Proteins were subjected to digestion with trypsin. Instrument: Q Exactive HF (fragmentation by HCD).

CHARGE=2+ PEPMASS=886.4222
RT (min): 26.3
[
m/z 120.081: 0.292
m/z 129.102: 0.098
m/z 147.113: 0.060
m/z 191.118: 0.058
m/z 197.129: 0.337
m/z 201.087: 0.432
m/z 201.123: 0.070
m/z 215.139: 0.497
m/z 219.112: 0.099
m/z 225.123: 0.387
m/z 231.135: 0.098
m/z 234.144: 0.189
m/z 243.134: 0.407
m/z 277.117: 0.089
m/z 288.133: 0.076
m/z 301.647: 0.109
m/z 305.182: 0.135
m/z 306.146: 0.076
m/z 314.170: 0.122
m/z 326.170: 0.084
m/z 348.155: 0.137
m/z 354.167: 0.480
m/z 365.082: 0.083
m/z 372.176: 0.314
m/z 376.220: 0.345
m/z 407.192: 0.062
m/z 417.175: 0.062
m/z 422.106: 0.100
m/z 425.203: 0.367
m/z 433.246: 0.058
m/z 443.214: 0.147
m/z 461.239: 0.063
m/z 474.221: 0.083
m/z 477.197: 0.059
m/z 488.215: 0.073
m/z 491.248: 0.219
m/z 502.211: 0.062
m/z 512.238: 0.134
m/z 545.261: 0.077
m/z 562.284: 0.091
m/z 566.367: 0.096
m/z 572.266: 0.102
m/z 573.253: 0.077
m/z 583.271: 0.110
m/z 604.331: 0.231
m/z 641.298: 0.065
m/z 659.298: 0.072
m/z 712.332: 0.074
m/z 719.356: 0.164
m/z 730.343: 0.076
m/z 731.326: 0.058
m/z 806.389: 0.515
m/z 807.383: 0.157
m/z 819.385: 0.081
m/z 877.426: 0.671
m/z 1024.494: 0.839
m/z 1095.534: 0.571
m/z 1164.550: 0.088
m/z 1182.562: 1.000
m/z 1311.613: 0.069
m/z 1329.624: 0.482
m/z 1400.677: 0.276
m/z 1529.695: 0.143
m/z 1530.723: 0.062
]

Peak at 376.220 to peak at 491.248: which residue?
Gap 115.028: aspartate (D), residue mass 115.027.

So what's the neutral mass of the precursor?
It is 1770.830 Da, since (m/z − 1.00728) × 2 gives that value.

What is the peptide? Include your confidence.
1. ELEAFSAFASDLDAASK, very strong, 99%

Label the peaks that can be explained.
1182.562: y12; 1024.494: y10; 877.426: y9; 1095.534: y11; 806.389: y8; 215.139: a2; 1329.624: y13; 354.167: b3-H2O; 201.087: int(EA); 243.134: b2; 225.123: b2-H2O; 425.203: b4-H2O; 376.220: y4; 372.176: b3; 120.081: imm. F; 1400.677: y14; 604.331: y6; 491.248: y5; 234.144: y2; 719.356: y7; 443.214: b4; 348.155: int(EAF); 305.182: y3; 314.170: int(LEA); 583.271: y12-NH3++; 572.266: b5-H2O; 219.112: int(AF); 129.102: y1-H2O; 1164.550: y12-H2O; 474.221: y5-NH3; 288.133: int(AFS-H2O); 730.343: b7-H2O; 306.146: int(AFS); 659.298: b6-H2O; 1311.613: y13-H2O; 461.239: int(LEAF); 147.113: y1; 191.118: int(AF-CO)

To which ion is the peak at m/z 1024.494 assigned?
The peak at m/z 1024.494 comes from y10, that is, the last 10 residues (FASDLDAASK), charge 1+.

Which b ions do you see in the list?
b2, b3 and b4.